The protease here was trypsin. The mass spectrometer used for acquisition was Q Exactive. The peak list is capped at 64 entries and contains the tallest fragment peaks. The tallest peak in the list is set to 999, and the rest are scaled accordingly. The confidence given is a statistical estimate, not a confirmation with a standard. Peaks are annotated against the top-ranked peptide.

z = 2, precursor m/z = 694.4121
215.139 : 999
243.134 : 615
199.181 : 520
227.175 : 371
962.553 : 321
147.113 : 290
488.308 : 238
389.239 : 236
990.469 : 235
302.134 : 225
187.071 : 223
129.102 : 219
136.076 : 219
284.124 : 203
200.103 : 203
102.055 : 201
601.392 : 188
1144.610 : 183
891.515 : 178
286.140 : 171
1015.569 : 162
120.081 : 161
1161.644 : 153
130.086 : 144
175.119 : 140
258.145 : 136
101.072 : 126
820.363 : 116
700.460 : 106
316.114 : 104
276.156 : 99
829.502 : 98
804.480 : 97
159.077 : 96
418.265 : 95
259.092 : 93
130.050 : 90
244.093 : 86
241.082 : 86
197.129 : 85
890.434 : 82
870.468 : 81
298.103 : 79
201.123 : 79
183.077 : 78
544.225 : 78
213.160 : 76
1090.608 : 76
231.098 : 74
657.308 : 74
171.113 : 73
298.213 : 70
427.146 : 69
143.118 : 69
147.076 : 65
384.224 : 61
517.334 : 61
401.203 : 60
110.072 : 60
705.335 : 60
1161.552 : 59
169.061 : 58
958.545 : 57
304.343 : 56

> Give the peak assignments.
147.113 (y1) | 418.265 (y4) | 517.334 (y5) | 804.480 (y8) | 891.515 (y9) | 962.553 (y10) | 1090.608 (y11) | 1161.644 (y12) | 227.175 (b2) | 298.213 (b3) | 129.102 (y1-H2O) | 130.086 (y1-NH3) | 1144.610 (y12-NH3) | 199.181 (a2) | 258.145 (internal VTG) | 384.224 (internal LAQA) | 101.072 (Imm-Q)

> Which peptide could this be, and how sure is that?
ILAQASSSLVTGIK
Confidence: 99%
Other contenders: -

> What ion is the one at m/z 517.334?
The peak at m/z 517.334 is y5: the last 5 residues (VTGIK), charge 1+.

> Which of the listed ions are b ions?
b2 and b3.

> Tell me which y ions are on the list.
y1, y4, y5, y8, y9, y10, y11 and y12.